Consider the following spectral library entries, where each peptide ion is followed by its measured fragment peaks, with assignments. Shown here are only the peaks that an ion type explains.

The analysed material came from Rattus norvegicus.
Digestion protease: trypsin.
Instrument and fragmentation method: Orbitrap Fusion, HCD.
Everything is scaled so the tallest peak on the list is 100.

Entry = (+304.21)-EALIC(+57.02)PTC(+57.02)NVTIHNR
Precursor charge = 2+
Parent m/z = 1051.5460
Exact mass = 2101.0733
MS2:
(175.12 16) = y1,
(289.16 14) = y2,
(305.21 38) = cleaved tag,
(406.26 25) = a1,
(426.22 16) = y3,
(434.26 100) = b1,
(473.18 12) = PTC(+57.02)N internal,
(477.30 18) = a2,
(505.29 81) = b2,
(590.38 19) = a3,
(618.38 86) = b3,
(640.35 12) = y5,
(731.46 34) = b4,
(891.49 12) = b5,
(1211.60 14) = y10
Match probability: 0.99

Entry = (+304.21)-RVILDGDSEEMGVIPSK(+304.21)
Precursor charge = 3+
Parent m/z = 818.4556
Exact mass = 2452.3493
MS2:
(288.14 3) = MGV internal,
(305.21 12) = cleaved tag,
(318.21 24) = y3++,
(451.29 25) = b5++,
(451.32 46) = y1,
(537.32 21) = b7++,
(538.35 28) = y2,
(617.39 4) = y3-H2O,
(635.40 100) = y3,
(645.35 16) = b9++,
(656.44 3) = b3-NH3,
(709.88 50) = b10++,
(748.49 15) = y4,
(775.40 15) = b11++,
(794.90 3) = b12-H2O++,
(803.91 60) = b12++,
(853.44 8) = b13++,
(901.58 12) = b5,
(1073.63 7) = b7,
(1289.70 4) = b9,
(1418.74 5) = b10,
(1606.80 4) = b12,
(1607.81 5) = b12 M+1
Match probability: 0.99